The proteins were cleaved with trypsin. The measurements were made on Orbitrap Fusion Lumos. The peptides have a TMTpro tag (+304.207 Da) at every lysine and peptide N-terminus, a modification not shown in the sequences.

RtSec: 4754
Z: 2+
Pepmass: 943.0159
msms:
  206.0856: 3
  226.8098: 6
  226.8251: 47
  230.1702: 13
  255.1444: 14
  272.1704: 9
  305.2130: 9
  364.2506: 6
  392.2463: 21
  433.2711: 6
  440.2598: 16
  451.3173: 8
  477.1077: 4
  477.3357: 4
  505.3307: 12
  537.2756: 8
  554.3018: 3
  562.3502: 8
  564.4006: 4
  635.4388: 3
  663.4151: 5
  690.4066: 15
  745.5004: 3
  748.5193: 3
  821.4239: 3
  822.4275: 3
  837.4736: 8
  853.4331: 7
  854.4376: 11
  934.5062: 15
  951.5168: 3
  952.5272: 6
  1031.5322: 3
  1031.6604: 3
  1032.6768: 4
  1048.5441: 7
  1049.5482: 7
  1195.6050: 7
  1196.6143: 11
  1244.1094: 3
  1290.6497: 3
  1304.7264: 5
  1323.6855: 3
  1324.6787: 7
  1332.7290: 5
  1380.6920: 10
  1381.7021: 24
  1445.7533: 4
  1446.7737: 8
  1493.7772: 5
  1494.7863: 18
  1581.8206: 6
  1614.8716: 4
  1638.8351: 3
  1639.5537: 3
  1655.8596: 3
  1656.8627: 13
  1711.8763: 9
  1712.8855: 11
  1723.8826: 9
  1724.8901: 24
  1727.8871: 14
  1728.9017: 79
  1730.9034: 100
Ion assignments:
272.17 → y2+ +PR
440.26 → y4+ +PA
554.30 → y5+ +N
821.42 → y8+ +D(-h2o)GI
934.51 → y9+ +L
1048.54 → y10+ +N
1195.61 → y11+ +F
1323.69 → y12+ +Q
1380.69 → y13+ +G
1493.78 → y14+ +L
392.25 → b1+ +S
505.33 → b2+ +L
562.35 → b3+ +G
690.41 → b4+ +Q
837.47 → b5+ +F
951.52 → b6+ +N
1445.75 → b11+
255.14 → y2-NH3+
537.28 → y5-NH3+
1031.53 → y10-NH3+
364.25 → a1+
477.34 → a2+
305.21 → tag ion
822.43 → y8+ isotope
1049.55 → y10+ isotope
Sequence: SLGQFNLD(-h2o)GINPAPR
Certainty: 85%
Modified residues: dehydration on D8
Calculated mass: 1884.0178 Da
Matched intensity: 29%